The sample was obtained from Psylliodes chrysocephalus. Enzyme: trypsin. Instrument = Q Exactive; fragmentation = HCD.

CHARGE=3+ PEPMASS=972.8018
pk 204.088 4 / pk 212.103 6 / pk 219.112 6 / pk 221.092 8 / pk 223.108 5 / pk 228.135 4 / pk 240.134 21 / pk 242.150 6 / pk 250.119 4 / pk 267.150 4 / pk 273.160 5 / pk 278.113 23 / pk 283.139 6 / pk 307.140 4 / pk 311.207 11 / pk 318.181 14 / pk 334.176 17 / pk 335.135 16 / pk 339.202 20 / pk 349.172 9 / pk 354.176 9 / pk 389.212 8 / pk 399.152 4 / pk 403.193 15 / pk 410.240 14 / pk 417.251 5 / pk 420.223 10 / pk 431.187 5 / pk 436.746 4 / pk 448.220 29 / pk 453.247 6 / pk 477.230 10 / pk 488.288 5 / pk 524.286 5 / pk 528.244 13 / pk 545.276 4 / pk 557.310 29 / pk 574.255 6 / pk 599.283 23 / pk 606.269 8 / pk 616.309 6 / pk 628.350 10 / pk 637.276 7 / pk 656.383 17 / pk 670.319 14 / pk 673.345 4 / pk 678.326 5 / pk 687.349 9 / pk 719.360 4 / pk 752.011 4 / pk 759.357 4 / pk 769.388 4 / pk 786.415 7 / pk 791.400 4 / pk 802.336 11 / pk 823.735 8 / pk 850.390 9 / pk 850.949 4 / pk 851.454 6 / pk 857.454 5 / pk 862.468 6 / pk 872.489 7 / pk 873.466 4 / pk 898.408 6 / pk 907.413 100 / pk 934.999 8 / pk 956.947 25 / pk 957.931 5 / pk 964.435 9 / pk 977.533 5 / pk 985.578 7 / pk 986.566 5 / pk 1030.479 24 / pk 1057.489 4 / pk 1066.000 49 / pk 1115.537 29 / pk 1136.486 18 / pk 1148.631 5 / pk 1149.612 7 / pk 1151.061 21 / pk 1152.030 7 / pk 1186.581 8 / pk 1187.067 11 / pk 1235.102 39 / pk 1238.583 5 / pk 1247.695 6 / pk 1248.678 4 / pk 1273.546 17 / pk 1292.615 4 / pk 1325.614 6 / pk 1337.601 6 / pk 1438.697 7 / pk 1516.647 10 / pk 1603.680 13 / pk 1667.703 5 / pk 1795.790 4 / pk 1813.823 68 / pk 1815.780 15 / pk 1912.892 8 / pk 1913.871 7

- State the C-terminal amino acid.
  The residue is lysine (K).

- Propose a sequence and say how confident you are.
  1. IGYNPAAVAFVPISGWHGDNMLEQSDK - confident

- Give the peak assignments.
  212.103 → internal NP
219.112 → internal AF
221.092 → internal GY
240.134 → internal PAA
242.150 → internal AAV
250.119 → internal YN-CO
278.113 → internal YN
283.139 → internal NPA
318.181 → internal VAF
334.176 → b3
335.135 → internal GYN
339.202 → internal PAAV
349.172 → y3
354.176 → internal NPAA
410.240 → internal PAAVA
417.251 → internal VAFV
420.223 → a4
431.187 → b4-NH3
448.220 → b4
477.230 → y4
528.244 → b5-NH3
545.276 → b5
557.310 → internal PAAVAF
599.283 → b6-NH3
606.269 → y5
616.309 → b6
637.276 → y11^2+
670.319 → b7-NH3
687.349 → b7
719.360 → y6
769.388 → b8-NH3
786.415 → b8
802.336 → y14^2+
850.390 → y7
857.454 → b9
898.408 → y16-H2O^2+
907.413 → y16^2+
956.947 → y17^2+
964.435 → y8
1030.479 → y18^2+
1057.489 → y19-NH3^2+
1066.000 → y19^2+
1115.537 → y20^2+
1136.486 → y10
1151.061 → y21^2+
1186.581 → y22^2+
1235.102 → y23^2+
1273.546 → y11
1516.647 → y13
1603.680 → y14
1795.790 → y16-H2O
1813.823 → y16
1912.892 → y17

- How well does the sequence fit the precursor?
  We calculate m/z 972.8044, so the error is -2.6 ppm.